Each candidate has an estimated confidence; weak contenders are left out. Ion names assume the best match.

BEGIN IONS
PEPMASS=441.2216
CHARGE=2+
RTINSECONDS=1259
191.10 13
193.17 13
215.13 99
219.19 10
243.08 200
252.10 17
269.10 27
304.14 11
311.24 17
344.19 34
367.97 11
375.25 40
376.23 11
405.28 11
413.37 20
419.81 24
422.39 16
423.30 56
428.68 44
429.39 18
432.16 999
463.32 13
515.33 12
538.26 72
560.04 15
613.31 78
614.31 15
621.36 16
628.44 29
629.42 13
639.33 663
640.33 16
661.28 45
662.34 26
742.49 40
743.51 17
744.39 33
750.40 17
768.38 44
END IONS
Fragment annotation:
- 375.25: y3 +AER
- 538.26: y4 +Y
- 639.33: y5 +T
- 768.38: y6 +E
- 243.08: b2 +IE
- 344.19: b3 +T
- 215.13: a2
- 432.16: p-18^2
- 376.23: y3 isotope
- 640.33: y5 isotope
Peptide call: IETYAER
Confidence: 0.99
Molecular formula: C38H60N10O14; Calculated monoisotopic mass: 880.4290 Da; Precursor mass error: -0.5 ppm; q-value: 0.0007; Residues whose order the peaks leave open: A5-R7

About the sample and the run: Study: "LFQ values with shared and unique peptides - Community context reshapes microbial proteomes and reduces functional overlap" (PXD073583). Experimental condition: medium: YCFA medium. Cleaved with trypsin. Ion dissociation was performed by CID. Low-resolution MS/MS; allow 0.5 m/z on fragment masses.